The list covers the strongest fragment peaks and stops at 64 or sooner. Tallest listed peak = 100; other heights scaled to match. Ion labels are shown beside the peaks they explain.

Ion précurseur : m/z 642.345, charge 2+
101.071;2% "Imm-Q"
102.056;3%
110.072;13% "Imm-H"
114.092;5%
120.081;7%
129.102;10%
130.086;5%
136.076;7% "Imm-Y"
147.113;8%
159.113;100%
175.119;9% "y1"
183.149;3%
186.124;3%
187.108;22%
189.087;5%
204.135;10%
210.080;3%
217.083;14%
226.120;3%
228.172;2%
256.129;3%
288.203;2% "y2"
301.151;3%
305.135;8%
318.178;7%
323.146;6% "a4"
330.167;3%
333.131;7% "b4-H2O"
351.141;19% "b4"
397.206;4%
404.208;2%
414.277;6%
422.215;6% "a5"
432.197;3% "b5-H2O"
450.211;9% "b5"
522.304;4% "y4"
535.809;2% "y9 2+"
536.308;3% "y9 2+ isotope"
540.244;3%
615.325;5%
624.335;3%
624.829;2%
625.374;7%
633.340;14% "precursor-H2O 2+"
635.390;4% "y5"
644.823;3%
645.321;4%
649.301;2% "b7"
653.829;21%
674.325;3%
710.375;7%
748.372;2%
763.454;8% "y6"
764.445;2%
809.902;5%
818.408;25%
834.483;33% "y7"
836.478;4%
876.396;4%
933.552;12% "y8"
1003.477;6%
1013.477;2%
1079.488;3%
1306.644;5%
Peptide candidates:
1) (ac)-GGGHVAQIYAIR (80%)
Neutral mass: 1282.675 Da

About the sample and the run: The biological source of the sample is Mus musculus. Peptides were produced with trypsin as the protease. Instrument = Q Exactive HF; fragmentation = HCD.